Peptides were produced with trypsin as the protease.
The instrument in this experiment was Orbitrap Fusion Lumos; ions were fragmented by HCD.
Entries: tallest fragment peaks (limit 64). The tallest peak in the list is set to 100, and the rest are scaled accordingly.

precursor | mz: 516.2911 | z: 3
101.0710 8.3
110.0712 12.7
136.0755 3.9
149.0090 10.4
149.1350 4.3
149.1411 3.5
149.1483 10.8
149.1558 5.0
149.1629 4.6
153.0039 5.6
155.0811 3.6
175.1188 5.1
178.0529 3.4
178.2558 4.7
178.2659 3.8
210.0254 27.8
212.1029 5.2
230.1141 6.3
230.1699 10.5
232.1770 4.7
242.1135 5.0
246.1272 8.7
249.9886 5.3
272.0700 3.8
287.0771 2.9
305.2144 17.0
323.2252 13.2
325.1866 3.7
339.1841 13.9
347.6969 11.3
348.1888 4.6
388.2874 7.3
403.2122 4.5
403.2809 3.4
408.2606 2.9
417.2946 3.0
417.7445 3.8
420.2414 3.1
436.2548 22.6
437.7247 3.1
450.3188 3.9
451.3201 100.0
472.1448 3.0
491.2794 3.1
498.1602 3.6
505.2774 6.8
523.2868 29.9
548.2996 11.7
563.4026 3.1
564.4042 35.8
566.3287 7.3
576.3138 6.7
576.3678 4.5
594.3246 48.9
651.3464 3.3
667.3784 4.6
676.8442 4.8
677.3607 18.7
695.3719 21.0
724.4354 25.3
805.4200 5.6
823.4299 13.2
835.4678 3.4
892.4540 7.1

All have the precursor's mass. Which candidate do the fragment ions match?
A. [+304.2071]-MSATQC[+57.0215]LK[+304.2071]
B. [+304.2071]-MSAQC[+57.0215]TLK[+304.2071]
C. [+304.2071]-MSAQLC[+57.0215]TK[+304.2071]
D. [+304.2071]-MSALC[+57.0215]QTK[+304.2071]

[+304.2071]-MSATQC[+57.0215]LK[+304.2071], candidate A. Matched fragment ions of the b and y series: 8 for A, 5 for B, 5 for C and 4 for D.

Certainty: near certain, 99%
Fragment assignments:
| m/z | ion |
|---|---|
| 101.0710 | Q immonium |
| 212.1029 | internal TQ-18 |
| 230.1141 | internal TQ |
| 305.2144 | intact tag |
| 408.2606 | a1 |
| 436.2548 | b1 |
| 451.3201 | y1 |
| 505.2774 | b2-18 |
| 523.2868 | b2 |
| 564.4042 | y2 |
| 566.3287 | a3 |
| 576.3138 | b3-18 |
| 594.3246 | b3 |
| 667.3784 | a4 |
| 677.3607 | b4-18 |
| 695.3719 | b4 |
| 724.4354 | y3 |
| 805.4200 | b5-18 |
| 823.4299 | b5 |
| 835.4678 | y4-17 |